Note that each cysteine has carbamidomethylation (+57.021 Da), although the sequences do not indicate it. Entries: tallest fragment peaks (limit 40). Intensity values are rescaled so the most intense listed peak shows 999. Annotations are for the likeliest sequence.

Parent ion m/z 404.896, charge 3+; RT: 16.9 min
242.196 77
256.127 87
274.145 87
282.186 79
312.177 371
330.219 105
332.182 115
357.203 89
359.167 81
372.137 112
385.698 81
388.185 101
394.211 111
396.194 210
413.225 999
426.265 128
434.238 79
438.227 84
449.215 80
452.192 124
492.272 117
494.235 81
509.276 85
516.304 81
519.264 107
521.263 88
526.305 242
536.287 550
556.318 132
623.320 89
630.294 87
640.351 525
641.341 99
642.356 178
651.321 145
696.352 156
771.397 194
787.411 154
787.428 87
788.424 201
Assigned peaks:
y3 413.23
y5 640.35
y2 312.18
y4 526.31
y3-NH3 396.19
b5-NH3 556.32
b4 426.27
y6 2+ 394.21
y5-NH3 623.32
y6 787.43
y4-NH3 509.28
internal PFN 359.17
y6-NH3 2+ 385.70
Call: KLSPFNITHR (secure)
PTMs: none
Chemical formula: C55H89N17O14
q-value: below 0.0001
Species: Mus musculus
Stretches of unproven order: K1-P4, H9-R10

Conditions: organism=Mus musculus. Experimental condition: material: spleen macrophages; health: beta-thalassemia; genotype: Hbbth3/+ (heterozygous beta1/beta2 globin deletion). Enzymatic digestion was performed using trypsin. Measured on timsTOF Pro 2.